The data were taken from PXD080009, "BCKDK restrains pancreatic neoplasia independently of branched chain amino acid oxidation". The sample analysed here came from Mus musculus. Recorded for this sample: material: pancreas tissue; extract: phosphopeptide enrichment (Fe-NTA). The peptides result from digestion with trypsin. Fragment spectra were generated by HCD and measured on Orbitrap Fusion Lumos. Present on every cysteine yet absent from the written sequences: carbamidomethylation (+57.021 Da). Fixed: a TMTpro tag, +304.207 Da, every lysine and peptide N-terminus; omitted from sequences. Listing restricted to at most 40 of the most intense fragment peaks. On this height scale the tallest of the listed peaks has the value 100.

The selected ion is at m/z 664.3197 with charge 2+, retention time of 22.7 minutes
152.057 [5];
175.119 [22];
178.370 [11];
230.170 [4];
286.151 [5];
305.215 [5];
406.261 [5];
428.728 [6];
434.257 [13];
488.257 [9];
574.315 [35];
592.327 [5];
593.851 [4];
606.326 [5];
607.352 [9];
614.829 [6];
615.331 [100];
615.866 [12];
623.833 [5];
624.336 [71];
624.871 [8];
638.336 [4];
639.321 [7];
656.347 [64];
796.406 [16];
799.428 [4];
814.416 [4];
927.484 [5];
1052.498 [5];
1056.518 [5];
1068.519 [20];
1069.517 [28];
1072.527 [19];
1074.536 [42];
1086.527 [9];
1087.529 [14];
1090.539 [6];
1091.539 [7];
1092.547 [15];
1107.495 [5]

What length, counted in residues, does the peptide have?
Its length is 10 residues.

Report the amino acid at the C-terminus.
R, that is, arginine.

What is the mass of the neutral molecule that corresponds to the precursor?
Neutral mass: 1326.625 Da; formula: (m/z − 1.00728) × 2.

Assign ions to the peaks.
| m/z | ion |
|---|---|
| 615.331 | parent-H3PO4(2+) |
| 656.347 | y7 |
| 574.315 | b3-H3PO4 |
| 175.119 | y1 |
| 796.406 | y9-H3PO4 |
| 434.257 | b1 |
| 488.257 | y5 |
| 639.321 | y7-NH3 |
| 927.484 | b8-H3PO4 |
| 286.151 | y2-NH3 |
| 305.215 | tag ion |
| 406.261 | a1 |
| 799.428 | b6-H3PO4 |

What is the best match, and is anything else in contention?
EAS(+79.97)PAGGAQR, 99%

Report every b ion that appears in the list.
b1.

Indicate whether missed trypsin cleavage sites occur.
It has none.